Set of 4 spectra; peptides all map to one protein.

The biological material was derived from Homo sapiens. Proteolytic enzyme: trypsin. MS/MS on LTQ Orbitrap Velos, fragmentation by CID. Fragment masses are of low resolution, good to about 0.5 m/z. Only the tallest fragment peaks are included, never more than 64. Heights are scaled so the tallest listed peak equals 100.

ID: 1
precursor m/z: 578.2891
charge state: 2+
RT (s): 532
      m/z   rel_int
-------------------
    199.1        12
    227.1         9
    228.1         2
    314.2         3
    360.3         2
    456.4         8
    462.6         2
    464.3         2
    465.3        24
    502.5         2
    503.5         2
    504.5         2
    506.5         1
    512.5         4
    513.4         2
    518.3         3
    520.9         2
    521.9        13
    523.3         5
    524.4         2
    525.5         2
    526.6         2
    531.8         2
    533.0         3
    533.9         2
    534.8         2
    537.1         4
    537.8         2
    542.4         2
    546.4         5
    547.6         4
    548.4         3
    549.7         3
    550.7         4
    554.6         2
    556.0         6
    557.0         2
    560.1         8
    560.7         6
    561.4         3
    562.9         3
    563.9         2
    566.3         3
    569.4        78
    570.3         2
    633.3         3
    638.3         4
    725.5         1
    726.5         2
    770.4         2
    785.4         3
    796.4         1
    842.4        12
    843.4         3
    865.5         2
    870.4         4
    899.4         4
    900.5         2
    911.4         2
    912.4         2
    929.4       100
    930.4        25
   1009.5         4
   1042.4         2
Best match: LLSGM(ox)DYNVK
Confidence: 0.99
Alternatives: -
Ion assignments:
199.1 → a2
227.1 → b2
314.2 → b3
456.4 → y8-H2O^2
465.3 → y8^2
518.3 → b5
521.9 → y9^2
523.3 → y4
524.4 → y4 isotope
569.4 → precursor-H2O^2
633.3 → b6
638.3 → y5
785.4 → y6
796.4 → b7
842.4 → y7
843.4 → y7 isotope
911.4 → y8-H2O
929.4 → y8
930.4 → y8 isotope
1009.5 → b9

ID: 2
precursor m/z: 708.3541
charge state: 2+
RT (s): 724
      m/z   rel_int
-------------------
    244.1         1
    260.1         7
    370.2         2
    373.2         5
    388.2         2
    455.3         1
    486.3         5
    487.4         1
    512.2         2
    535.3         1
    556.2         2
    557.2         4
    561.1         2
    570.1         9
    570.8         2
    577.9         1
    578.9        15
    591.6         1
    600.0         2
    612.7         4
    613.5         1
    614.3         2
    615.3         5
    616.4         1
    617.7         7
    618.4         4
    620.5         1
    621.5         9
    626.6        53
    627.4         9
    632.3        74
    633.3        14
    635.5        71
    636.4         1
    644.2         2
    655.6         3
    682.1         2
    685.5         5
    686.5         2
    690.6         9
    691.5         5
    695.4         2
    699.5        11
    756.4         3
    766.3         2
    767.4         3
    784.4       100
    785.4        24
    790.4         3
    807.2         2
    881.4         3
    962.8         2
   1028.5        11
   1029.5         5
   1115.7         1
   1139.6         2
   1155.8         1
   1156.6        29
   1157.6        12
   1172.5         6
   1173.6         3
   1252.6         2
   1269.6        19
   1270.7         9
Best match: SRGPGGNSAPFQLQ
Confidence: 0.99
Alternatives: -
Ion assignments:
260.1 → y2
388.2 → y3
512.2 → b6
535.3 → y4
578.9 → b12^2
615.3 → y5-NH3
616.4 → y5-NH3 isotope
632.3 → y5
633.3 → y5 isotope
635.5 → b13^2
695.4 → b8-H2O
699.5 → precursor-H2O^2
756.4 → a9
767.4 → b9-NH3
784.4 → b9
785.4 → b9 isotope
790.4 → y7
881.4 → b10
1028.5 → b11
1029.5 → b11 isotope
1139.6 → b12-NH3
1156.6 → b12
1157.6 → b12 isotope
1172.5 → y12
1173.6 → y12 isotope
1269.6 → b13
1270.7 → b13 isotope

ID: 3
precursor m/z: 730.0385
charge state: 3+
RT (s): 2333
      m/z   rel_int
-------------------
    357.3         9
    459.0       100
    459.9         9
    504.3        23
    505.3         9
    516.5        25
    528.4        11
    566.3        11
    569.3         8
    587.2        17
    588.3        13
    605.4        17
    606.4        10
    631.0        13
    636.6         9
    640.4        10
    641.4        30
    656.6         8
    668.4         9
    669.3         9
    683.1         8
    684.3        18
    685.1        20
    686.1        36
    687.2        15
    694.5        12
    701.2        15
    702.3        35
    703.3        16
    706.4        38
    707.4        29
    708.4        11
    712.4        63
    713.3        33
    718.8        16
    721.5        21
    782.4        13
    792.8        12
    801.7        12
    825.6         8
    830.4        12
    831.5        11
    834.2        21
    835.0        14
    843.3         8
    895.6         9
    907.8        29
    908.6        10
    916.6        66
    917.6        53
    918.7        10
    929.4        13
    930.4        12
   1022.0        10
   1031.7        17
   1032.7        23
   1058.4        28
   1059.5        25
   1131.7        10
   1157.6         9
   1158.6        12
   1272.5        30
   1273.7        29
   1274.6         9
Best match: ADGTEINEVEVDPITTFPLK
Confidence: 0.99
Alternatives: -
Ion assignments:
357.3 → y3
459.0 → y8^2
504.3 → y4
505.3 → y4 isotope
516.5 → y9^2
569.3 → b6-H2O
587.2 → b6
605.4 → y5
701.2 → b7
706.4 → y6
801.7 → y14^2
830.4 → b8
916.6 → y8
929.4 → b9
1031.7 → y9
1058.4 → b10
1157.6 → b11
1272.5 → b12
1273.7 → b12 isotope

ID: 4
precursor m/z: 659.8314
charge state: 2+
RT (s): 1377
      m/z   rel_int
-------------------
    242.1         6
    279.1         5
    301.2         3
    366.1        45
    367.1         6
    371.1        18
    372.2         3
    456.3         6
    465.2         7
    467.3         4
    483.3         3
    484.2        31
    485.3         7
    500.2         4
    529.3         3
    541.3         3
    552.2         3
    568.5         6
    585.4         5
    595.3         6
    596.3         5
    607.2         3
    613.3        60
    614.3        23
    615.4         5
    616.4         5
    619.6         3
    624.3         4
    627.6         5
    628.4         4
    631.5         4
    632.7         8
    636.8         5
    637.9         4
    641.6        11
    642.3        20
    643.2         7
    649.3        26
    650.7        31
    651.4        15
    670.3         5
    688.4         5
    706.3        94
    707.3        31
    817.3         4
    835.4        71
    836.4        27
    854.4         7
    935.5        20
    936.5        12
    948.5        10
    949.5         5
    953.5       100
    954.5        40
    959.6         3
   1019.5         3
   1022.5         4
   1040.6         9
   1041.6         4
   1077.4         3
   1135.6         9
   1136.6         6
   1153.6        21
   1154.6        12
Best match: LQEIEGPSVSIM(ox)
Confidence: 0.99
Alternatives: -
Ion assignments:
242.1 → b2
279.1 → y2
366.1 → y3
367.1 → y3 isotope
371.1 → b3
372.2 → b3 isotope
456.3 → a4
465.2 → y4
467.3 → b4-NH3
484.2 → b4
485.3 → b4 isotope
552.2 → y5
595.3 → b5-H2O
613.3 → b5
614.3 → b5 isotope
642.3 → a6
649.3 → y6
650.7 → precursor-H2O^2
670.3 → b6
688.4 → y7-H2O
706.3 → y7
707.3 → y7 isotope
817.3 → y8-H2O
835.4 → y8
854.4 → b8
935.5 → b9-H2O
948.5 → y9
949.5 → y9 isotope
953.5 → b9
954.5 → b9 isotope
1022.5 → b10-H2O
1040.6 → b10
1041.6 → b10 isotope
1077.4 → y10
1135.6 → b11-H2O
1153.6 → b11
1154.6 → b11 isotope

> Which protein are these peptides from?
Collagen alpha-1(XIV) chain (COL14A1, Q05707).